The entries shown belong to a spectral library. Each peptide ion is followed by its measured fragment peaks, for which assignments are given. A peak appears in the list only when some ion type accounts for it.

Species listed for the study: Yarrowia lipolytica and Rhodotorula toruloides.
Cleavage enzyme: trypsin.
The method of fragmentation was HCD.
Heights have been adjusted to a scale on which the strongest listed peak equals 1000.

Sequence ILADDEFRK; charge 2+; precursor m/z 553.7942
- 120.0801|20 [immonium F]
- 129.1016|18 [y1-18]
- 130.0856|15 [y1-17]
- 147.1116|37 [y1]
- 157.1327|13 [internal-LA-28]
- 185.1270|14 [internal-LA]
- 199.1792|543 [a2]
- 227.1740|263 [b2]
- 298.2134|25 [b3]
- 347.6821|16 [y5^2+]
- 405.1918|21 [y6^2+]
- 440.7103|215 [y7^2+]
- 450.2805|57 [y3]
- 497.2524|357 [y8^2+]
- 579.3225|71 [y4]
- 694.3500|120 [y5]
- 809.3760|201 [y6]
- 880.4131|1000 [y7]
- 960.4759|23 [b8]
- 993.4973|208 [y8]
Reliability: 99%